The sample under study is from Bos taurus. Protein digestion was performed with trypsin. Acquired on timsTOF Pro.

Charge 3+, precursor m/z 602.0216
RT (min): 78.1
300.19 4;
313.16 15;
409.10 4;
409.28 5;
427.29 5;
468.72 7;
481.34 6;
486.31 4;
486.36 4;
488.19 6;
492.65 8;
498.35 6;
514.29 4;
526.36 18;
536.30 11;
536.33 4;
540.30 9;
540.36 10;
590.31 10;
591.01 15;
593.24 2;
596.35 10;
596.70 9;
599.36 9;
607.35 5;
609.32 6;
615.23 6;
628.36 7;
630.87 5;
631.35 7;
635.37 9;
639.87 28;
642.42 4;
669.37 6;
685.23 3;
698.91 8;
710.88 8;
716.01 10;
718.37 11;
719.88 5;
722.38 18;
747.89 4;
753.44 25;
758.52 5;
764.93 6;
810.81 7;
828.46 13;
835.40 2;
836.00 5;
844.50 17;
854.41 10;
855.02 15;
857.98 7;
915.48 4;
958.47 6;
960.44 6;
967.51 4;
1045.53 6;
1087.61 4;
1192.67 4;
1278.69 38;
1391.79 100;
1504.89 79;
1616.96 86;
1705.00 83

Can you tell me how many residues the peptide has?
16 residues.

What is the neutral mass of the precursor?
Using (m/z − 1.00728) × 3, the mass is 1803.043 Da.

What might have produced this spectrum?
VSILLSLLDKDATFLR
Confidence: 95%

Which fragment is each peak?
b3 at 300.19, SILL internal at 427.29, b5 at 526.36, y4 at 536.33, y10(2+) at 596.35, b11(2+) at 599.36, y5 at 607.35, y11-17(2+) at 631.35, y11(2+) at 639.87, y6 at 722.38, y11 at 1278.69, y12 at 1391.79, y13 at 1504.89, y15 at 1705.00

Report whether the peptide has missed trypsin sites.
1 (after K10).

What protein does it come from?
E3 ubiquitin-protein ligase RNF213 (LOC509283, G3N0D1), residues 3371 to 3386.